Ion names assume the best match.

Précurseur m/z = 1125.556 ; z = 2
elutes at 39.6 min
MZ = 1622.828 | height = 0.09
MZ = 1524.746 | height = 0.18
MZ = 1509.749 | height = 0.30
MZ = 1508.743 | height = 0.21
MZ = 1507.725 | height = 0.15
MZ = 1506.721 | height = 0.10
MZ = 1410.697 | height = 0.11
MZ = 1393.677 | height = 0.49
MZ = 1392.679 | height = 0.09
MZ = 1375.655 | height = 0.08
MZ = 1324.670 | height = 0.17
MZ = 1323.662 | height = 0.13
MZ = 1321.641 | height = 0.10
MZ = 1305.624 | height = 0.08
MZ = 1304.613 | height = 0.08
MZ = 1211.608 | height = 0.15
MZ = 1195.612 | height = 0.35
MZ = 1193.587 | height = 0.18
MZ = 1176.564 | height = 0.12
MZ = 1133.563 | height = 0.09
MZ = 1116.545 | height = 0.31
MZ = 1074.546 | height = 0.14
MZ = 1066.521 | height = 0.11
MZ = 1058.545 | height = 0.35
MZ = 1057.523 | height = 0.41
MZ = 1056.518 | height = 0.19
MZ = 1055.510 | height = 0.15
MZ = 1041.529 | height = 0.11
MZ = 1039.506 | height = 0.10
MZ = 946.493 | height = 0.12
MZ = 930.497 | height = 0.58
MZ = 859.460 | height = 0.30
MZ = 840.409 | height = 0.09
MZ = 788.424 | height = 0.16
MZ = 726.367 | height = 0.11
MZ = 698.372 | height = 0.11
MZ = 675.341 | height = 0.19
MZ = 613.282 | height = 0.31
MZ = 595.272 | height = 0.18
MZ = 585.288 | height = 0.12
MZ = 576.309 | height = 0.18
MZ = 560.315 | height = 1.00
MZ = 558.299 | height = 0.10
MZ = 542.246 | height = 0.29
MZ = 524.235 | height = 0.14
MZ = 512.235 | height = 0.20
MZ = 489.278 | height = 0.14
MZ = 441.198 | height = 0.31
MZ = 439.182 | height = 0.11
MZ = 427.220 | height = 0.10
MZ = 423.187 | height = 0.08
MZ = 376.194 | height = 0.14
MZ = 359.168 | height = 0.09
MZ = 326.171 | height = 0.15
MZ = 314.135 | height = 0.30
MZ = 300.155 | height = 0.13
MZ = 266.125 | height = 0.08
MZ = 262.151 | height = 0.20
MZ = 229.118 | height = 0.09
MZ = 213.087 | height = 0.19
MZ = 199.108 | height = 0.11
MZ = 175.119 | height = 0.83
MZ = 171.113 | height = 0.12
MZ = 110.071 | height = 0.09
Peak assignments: nothing assigned
Likeliest peptide: not identified
Precursor neutral mass: 2249.097 Da

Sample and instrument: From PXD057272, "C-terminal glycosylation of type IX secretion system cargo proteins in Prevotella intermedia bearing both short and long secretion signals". Sample origin: Prevotella intermedia ATCC 25611 = DSM 20706. Sample conditions: strain: ATCC 25611; medium: brain-heart infusion and tryptic soy broth with hemin, vitamin K and cysteine; time: 24 h growth. Proteolytic enzyme: trypsin. The mass spectrometer was Orbitrap Fusion Lumos.